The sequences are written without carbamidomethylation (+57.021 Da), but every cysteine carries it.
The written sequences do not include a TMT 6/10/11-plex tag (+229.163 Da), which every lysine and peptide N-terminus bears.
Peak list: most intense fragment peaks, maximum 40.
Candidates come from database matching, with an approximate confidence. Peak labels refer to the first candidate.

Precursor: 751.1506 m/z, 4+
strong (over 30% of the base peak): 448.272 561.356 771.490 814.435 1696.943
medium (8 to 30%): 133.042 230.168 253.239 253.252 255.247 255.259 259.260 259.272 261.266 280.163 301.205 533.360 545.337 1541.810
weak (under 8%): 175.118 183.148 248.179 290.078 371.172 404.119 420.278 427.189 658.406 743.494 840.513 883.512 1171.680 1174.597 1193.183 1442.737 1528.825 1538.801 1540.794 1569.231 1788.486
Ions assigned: 175.118 -> y1, 545.337 -> y5, 814.435 -> y8, 1171.680 -> y9, 1696.943 -> y15, 301.205 -> b1, 448.272 -> b2, 561.356 -> b3, 658.406 -> b4, 771.490 -> b5, 1174.597 -> b8, 420.278 -> a2, 533.360 -> a3, 743.494 -> a5, 290.078 -> CE internal, 371.172 -> PLC internal, 404.119 -> CEN internal, 427.189 -> PSGNA internal, 133.042 -> C(cam) immonium, 230.168 -> cleaved tag
Possible peptides:
#1 AFIPLCENMPSGNAVKPGDVVTAR (confidence 90%)
Mass error: -6.6 ppm | Share of listed intensity explained: 67% | Backbone bonds with an ion: 11 of 23 | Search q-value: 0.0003 | Measured neutral mass: 3000.573 Da | Residues the ladder does not order: C6-N8, P10-V15, P17-D19, V20-A23

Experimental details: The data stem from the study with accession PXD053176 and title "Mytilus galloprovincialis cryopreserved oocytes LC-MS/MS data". Sampled organism(s): Mytilus galloprovincialis. Sample conditions: material: oocytes; multiplexed conditions: seawater control, DMSO 1.5 M, ethylene glycol 1.5 M, each cryoprotectant with flash freezing or monitored slow freezing; fraction: 7. The digesting enzyme was trypsin. The experiment used LTQ Orbitrap Elite as its mass spectrometer.